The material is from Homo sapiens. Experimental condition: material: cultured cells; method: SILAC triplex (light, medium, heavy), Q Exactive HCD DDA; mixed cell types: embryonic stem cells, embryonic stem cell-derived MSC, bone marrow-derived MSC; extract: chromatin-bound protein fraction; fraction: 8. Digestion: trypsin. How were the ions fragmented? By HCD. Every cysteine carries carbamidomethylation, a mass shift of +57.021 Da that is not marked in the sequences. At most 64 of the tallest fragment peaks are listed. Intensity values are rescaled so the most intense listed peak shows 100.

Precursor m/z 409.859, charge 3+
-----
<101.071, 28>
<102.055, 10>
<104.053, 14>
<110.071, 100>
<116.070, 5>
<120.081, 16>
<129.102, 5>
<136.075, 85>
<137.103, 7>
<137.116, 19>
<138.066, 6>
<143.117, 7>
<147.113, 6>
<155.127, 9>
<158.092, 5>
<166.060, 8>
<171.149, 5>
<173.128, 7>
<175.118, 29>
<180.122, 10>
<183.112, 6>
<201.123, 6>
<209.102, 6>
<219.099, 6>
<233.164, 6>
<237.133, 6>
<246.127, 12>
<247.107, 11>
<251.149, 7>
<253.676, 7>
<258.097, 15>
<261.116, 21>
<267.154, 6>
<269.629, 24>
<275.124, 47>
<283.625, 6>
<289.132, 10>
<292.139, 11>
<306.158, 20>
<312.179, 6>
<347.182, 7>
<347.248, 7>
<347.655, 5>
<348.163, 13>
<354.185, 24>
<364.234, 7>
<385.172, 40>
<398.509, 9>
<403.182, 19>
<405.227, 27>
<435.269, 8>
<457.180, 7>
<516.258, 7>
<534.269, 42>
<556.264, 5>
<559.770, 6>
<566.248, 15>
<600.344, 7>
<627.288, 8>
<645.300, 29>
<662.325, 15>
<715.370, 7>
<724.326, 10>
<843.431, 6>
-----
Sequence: HHQYQEVMR
Reliability: confident
Next best: none close
Mods: none
Molecular formula: C52H78N18O15S
Theoretical neutral mass: 1226.5615 Da
Share of listed intensity explained: 59%
Backbone bonds with an ion: 7 of 8
Protein match: Short transient receptor potential channel 4 (TRPC4, Q9UBN4)
Location: 703-711
Measured neutral mass: 1226.555 Da
Order not shown by the fragments: none
Matched peaks:
-----
<101.071, 28> <imm. Q>
<102.055, 10> <imm. E>
<104.053, 14> <imm. M>
<110.071, 100> <imm. H>
<116.070, 5> <?>
<120.081, 16> <?>
<129.102, 5> <?>
<136.075, 85> <imm. Y>
<137.103, 7> <?>
<137.116, 19> <?>
<138.066, 6> <b2++>
<143.117, 7> <?>
<147.113, 6> <?>
<155.127, 9> <?>
<158.092, 5> <y1-NH3>
<166.060, 8> <?>
<171.149, 5> <?>
<173.128, 7> <?>
<175.118, 29> <y1>
<180.122, 10> <?>
<183.112, 6> <?>
<201.123, 6> <?>
<209.102, 6> <?>
<219.099, 6> <?>
<233.164, 6> <?>
<237.133, 6> <?>
<246.127, 12> <?>
<247.107, 11> <?>
<251.149, 7> <?>
<253.676, 7> <?>
<258.097, 15> <?>
<261.116, 21> <?>
<267.154, 6> <?>
<269.629, 24> <?>
<275.124, 47> <b2>
<283.625, 6> <b4++>
<289.132, 10> <y2-NH3>
<292.139, 11> <?>
<306.158, 20> <y2>
<312.179, 6> <?>
<347.182, 7> <?>
<347.248, 7> <?>
<347.655, 5> <b5++>
<348.163, 13> <?>
<354.185, 24> <?>
<364.234, 7> <?>
<385.172, 40> <b3-H2O>
<398.509, 9> <?>
<403.182, 19> <b3>
<405.227, 27> <y3>
<435.269, 8> <?>
<457.180, 7> <?>
<516.258, 7> <y4-H2O>
<534.269, 42> <y4>
<556.264, 5> <?>
<559.770, 6> <?>
<566.248, 15> <b4>
<600.344, 7> <?>
<627.288, 8> <?>
<645.300, 29> <y5-NH3>
<662.325, 15> <y5>
<715.370, 7> <?>
<724.326, 10> <?>
<843.431, 6> <?>
-----